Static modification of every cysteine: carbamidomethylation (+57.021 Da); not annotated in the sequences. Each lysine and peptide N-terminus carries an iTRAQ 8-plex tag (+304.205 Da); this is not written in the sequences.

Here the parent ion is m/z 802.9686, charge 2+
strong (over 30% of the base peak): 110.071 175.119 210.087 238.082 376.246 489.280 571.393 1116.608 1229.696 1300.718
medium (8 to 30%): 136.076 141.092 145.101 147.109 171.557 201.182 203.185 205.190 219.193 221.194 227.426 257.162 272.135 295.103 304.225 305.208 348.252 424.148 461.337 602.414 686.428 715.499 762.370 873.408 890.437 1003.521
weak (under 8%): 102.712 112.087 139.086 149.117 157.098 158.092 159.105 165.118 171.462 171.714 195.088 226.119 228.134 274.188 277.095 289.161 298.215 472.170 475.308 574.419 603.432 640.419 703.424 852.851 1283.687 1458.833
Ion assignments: [(376.246, "b1"), (175.119, "y1"), (489.280, "y4"), (1116.608, "y10"), (1229.696, "y11"), (1003.521, "y9"), (602.414, "b3"), (762.370, "y7"), (461.337, "a2"), (890.437, "y8"), (715.499, "b4"), (873.408, "y8-17"), (272.135, "y2-17"), (348.252, "a1"), (228.134, "int(LN)"), (574.419, "a3"), (289.161, "y2"), (158.092, "y1-17"), (112.087, "immonium R-17")]
Rank 1: ALLLQGTDSLNR
Estimated confidence: 0.99
Mods: only the fixed ones
Monoisotopic mass: 1603.9200 Da
Error: +1.6 ppm
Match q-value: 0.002
Neutral mass: 1603.923 Da

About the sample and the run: Sample species: Capra hircus. Sample conditions: strain: Anhui white goat; material: ovary; itraq mix: prepubertal and pubertal ovaries. Protein digestion was performed with trypsin. Acquisition instrument: Q Exactive HF.